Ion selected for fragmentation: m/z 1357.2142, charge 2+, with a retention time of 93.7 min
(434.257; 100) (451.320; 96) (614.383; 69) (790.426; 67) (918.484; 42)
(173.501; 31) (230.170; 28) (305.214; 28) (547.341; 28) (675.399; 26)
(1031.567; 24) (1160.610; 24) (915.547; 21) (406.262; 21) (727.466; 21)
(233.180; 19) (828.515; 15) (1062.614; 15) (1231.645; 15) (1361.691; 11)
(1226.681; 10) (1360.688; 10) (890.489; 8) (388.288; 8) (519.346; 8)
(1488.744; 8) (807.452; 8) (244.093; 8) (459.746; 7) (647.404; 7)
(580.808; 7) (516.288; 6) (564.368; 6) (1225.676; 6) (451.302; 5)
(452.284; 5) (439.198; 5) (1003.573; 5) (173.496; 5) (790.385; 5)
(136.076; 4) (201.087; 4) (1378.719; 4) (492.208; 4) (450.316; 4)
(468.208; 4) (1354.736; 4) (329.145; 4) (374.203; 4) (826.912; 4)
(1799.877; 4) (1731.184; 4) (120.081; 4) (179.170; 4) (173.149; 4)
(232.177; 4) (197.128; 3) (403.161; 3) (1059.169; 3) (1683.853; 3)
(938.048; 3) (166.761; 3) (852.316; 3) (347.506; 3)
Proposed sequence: [+304.2071]-ELQDQLEAEQYFSTLYK[+304.2071] (99%)
Modified residues: a TMTpro tag on the N-terminus and a TMTpro tag on K17 | Calculated mass: 2712.4144 Da | Precursor error: -0.2 ppm | Cleavages seen: 16 of 16 | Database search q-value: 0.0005 | Neutral mass: 2712.414 Da | Order not fixed by the main ion series: none
Assigned peaks: 120.081 -> imm F, 136.076 -> imm Y, 201.087 -> int EA, 244.093 -> int QD, 305.214 -> cleaved tag, 329.145 -> int AEQ, 406.262 -> a1, 434.257 -> b1, 439.198 -> int QYF, 451.320 -> y1, 492.208 -> int AEQY, 519.346 -> a2, 547.341 -> b2, 614.383 -> y2, 647.404 -> a3, 675.399 -> b3, 727.466 -> y3, 790.426 -> b4, 828.515 -> y4, 890.489 -> a5, 915.547 -> y5, 918.484 -> b5, 1003.573 -> a6, 1031.567 -> b6, 1062.614 -> y6, 1160.610 -> b7, 1225.676 -> y7, 1231.645 -> b8, 1360.688 -> b9, 1361.691 -> b9 M+1, 1488.744 -> b10

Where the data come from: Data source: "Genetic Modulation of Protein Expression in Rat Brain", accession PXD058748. Sample organism: Rattus norvegicus. Sample details: material: whole brain. Protein digestion was performed with trypsin. Fragmentation by HCD; spectra measured on Orbitrap Fusion.